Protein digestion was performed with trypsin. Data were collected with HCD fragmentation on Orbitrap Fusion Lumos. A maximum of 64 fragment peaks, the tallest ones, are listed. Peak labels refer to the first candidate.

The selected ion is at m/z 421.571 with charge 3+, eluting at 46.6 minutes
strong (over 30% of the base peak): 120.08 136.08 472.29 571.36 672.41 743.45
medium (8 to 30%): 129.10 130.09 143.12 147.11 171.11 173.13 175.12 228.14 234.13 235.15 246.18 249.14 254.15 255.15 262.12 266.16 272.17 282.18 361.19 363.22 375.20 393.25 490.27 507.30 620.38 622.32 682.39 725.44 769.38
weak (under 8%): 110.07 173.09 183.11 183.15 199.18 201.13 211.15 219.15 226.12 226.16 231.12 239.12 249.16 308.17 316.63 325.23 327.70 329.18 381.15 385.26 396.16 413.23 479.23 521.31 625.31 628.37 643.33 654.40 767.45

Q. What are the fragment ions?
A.
mz,ion
110.07,immonium H
120.08,immonium F
129.10,y1-H2O
130.09,y1-NH3
147.11,y1
246.18,y2
249.14,b2-NH3
254.15,y4^2
266.16,b2
361.19,NFV internal
375.20,FLN internal
393.25,y3
479.23,b4-NH3
490.27,y4-NH3
507.30,y4
620.38,y5
625.31,b5-H2O
643.33,b5
767.45,y6

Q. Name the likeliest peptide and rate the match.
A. KHTEFLNFVK
Conf.: almost certain
Likely interfering peptide: VATVSLPR, charge 2, m/z 421.76; its peaks: b2 171.11, y1 175.12, y2 272.17, y3 385.26, y4 472.29, y5 571.36, y6 672.41